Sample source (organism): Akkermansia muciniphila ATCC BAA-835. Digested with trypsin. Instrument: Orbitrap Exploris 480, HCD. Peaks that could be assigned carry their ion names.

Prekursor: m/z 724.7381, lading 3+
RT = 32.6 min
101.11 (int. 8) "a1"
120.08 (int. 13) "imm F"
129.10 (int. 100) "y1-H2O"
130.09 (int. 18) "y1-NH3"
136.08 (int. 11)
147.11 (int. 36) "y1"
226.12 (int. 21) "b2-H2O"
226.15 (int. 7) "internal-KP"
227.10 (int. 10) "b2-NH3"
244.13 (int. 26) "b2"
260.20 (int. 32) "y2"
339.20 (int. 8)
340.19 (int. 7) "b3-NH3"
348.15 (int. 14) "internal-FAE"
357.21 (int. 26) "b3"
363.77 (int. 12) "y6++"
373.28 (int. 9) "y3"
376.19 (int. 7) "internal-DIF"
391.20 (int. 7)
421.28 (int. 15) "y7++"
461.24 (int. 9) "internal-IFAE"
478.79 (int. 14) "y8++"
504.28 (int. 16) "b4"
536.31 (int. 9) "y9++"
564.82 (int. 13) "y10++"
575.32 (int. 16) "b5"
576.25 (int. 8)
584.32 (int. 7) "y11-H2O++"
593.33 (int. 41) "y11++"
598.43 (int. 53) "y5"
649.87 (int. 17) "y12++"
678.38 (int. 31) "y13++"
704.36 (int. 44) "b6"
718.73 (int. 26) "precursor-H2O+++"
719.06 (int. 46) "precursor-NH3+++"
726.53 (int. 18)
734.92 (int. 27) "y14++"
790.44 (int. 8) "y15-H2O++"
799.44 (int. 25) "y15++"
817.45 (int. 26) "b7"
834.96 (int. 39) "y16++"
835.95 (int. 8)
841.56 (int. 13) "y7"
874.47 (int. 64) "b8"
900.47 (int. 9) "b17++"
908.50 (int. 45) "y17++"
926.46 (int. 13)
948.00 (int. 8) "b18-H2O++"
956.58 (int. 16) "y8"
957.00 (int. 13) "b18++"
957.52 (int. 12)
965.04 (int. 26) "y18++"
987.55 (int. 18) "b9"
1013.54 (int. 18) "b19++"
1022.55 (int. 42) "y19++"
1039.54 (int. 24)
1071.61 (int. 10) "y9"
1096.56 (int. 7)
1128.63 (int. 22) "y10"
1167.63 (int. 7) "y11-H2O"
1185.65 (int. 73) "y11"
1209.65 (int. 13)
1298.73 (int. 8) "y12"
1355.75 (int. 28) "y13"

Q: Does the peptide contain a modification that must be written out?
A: The answer is no.

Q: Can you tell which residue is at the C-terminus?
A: K (lysine).

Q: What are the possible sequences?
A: KDIFAELGLGGDDDKPKILK
Confidence: 0.99

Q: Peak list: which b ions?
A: b2, b3, b4, b5, b6, b7, b8, b9, b17, b18 and b19.

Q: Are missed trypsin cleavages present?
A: 2 found, after K1 and K17.

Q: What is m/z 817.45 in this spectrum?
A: At m/z 817.45: b7, corresponding to the first 7 residues (KDIFAEL), charge 1+.